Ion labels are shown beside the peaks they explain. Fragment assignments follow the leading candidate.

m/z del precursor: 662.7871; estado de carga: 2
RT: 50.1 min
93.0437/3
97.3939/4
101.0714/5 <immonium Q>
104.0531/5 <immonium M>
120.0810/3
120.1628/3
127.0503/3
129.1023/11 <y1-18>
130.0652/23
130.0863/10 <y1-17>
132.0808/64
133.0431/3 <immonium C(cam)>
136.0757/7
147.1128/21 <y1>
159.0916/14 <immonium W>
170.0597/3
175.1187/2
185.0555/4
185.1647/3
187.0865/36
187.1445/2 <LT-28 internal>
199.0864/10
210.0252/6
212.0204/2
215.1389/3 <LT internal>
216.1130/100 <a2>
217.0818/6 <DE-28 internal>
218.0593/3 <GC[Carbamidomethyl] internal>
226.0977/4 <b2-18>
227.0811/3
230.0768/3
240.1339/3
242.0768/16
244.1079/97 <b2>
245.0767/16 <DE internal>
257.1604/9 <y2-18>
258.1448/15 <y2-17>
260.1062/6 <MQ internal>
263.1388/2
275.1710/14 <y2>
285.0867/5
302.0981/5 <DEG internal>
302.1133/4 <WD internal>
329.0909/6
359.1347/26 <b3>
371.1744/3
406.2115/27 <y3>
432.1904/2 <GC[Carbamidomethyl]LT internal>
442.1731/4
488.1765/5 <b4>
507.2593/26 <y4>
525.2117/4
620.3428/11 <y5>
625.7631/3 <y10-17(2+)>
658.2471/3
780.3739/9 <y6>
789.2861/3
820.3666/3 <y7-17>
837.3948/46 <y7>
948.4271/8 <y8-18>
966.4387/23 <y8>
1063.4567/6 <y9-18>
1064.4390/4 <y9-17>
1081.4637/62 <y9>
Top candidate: GWDEGC[Carbamidomethyl]LTMQK - confident
Mods: carbamidomethylation on C6
Formula: C55H85N15O19S2
Theoretical neutral mass: 1323.5588 Da
Error: +0.7 ppm
Explained intensity: 73%
Source protein: peptidylprolyl isomerase (PLOB_00004983, A0ABN8QCA2)
Taxon: Porites lobata
Precursor neutral mass: 1323.560 Da
Stretches of unproven order: G1-W2

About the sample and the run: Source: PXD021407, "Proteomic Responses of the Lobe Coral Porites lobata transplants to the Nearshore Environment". Sample source (organism): Porites lobata. Reciprocal transplant experiment with lobe coral colonies from a polluted nearshore site and a less polluted offshore site, testing whether the populations are locally adapted. Fragments of three colonies per population were back- or cross-transplanted for 30 days (4 origin-by-site treatments) and the coral host proteome was compared. Conditions of this sample: material: coral fragment; extract: host S9 post-mitochondrial protein fraction, tryptic digest. Digestion protease: trypsin. These are HCD spectra acquired on Q Exactive.